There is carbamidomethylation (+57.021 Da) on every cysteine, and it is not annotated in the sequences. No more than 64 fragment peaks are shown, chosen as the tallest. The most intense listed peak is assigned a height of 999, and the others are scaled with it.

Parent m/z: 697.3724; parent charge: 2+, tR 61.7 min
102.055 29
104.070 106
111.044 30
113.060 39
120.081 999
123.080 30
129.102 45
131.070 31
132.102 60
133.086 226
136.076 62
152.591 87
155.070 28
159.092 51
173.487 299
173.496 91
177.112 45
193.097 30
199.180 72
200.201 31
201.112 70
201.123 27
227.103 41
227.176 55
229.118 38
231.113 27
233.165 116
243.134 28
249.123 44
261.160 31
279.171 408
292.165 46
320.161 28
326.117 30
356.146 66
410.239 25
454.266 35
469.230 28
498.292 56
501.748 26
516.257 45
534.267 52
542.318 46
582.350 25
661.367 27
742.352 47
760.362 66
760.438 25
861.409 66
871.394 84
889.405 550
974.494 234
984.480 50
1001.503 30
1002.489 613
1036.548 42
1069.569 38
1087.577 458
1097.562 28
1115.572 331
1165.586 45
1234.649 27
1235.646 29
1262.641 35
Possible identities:
1) EFTRPEEIIFL	99%
Modifications: none; Chemical formula: C66H100N14O19; Error: +1.0 ppm; Cleavages seen: 6 of 10; Protein: Fibulin-1 (FBLN1, P23142); Protein positions: 608-618; Observed mass: 1392.730 Da
Annotated peaks:
mz,ion
132.102,y1
279.171,y2
534.267,b4
760.362,b6
889.405,b7
1002.489,b8
501.748,b8²⁺
1115.572,b9
1262.641,b10
261.160,y2-H2O
516.257,b4-H2O
742.352,b6-H2O
871.394,b7-H2O
984.480,b8-H2O
1097.562,b9-H2O
102.055,a1
249.123,a2
861.409,a7
974.494,a8
1087.577,a9
1234.649,a10
199.180,internal II-CO
227.103,internal PE
227.176,internal II
243.134,internal EI
356.146,internal PEE
469.230,internal PEEI
120.081,imm. F
1235.646,a10 M+1

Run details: Sample: Homo sapiens. The peptides result from digestion with trypsin. Fragmentation: HCD; instrument: Orbitrap Fusion.